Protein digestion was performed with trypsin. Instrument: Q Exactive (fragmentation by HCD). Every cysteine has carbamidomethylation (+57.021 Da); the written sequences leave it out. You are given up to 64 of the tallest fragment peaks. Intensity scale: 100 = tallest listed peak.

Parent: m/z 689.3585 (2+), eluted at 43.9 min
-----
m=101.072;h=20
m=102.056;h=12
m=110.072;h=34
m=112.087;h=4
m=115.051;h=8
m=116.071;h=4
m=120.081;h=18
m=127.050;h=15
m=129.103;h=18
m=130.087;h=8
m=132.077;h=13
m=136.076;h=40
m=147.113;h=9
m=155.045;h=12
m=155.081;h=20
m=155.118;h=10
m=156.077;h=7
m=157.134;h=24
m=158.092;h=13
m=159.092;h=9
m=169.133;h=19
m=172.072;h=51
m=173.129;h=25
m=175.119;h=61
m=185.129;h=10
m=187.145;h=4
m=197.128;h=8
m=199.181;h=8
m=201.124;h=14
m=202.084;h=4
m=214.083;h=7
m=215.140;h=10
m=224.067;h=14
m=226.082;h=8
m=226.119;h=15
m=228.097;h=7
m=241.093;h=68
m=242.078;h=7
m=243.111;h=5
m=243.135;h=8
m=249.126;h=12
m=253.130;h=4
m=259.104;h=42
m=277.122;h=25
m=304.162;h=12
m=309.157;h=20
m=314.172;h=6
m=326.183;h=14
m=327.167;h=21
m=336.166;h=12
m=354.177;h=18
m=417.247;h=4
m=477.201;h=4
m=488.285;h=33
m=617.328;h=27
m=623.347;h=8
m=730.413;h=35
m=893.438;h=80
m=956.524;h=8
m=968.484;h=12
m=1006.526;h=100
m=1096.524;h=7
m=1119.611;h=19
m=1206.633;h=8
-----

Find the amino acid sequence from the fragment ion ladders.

The neutral mass calculated from the precursor m/z 689.3585 and charge 2+ is 1376.702 Da.

y ladder (C-terminus first), start = water + proton (19.018):
y1 175.119: +156.101 = R
y2 304.162: +129.043 = E
y3 417.247: +113.085 = L/I
y4 488.285: +71.038 = A
y5 617.328: +129.043 = E
y6 730.413: +113.085 = L/I
y7 893.438: +163.025 = M(+31.99)
y8 1006.526: +113.088 = L/I
y9 1119.611: +113.085 = L/I
y10 1206.633: +87.022 = S
Gap from the last y ion to MH+: 171.08 = a gap, perhaps G + N

b-ion series, N-terminus onward, starting at 1.007 (a proton):
b2 172.072: +171.065 = a gap, perhaps G + N
b3 259.104: +87.032 = S

What the steps support is [gap 171.065]SLLM[Dioxidation]LEALER; they leave the rest open. Any L could be I.

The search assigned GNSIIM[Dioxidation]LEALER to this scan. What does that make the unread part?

171.065 = GN (calculated 171.064)
The peptide's calculated mass is 1376.697 Da.

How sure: 0.90
Ion assignments:
m/z 102.056: immonium E
m/z 112.087: immonium R-NH3
m/z 155.045: b2-NH3
m/z 157.134: AL-CO internal
m/z 158.092: y1-NH3
m/z 172.072: b2
m/z 173.129: SI-CO internal
m/z 175.119: y1
m/z 185.129: AL internal
m/z 201.124: SI internal
m/z 202.084: NS internal
m/z 215.140: LE-CO internal
m/z 241.093: b3-H2O
m/z 242.078: b3-NH3
m/z 243.135: LE internal
m/z 249.126: IM[Dioxidation]-CO internal
m/z 259.104: b3
m/z 277.122: IM[Dioxidation] internal
m/z 304.162: y2
m/z 314.172: LEA internal
m/z 354.177: b4-H2O
m/z 417.247: y3
m/z 477.201: M[Dioxidation]LEA internal
m/z 488.285: y4
m/z 617.328: y5
m/z 730.413: y6
m/z 893.438: y7
m/z 1006.526: y8
m/z 1119.611: y9
m/z 1206.633: y10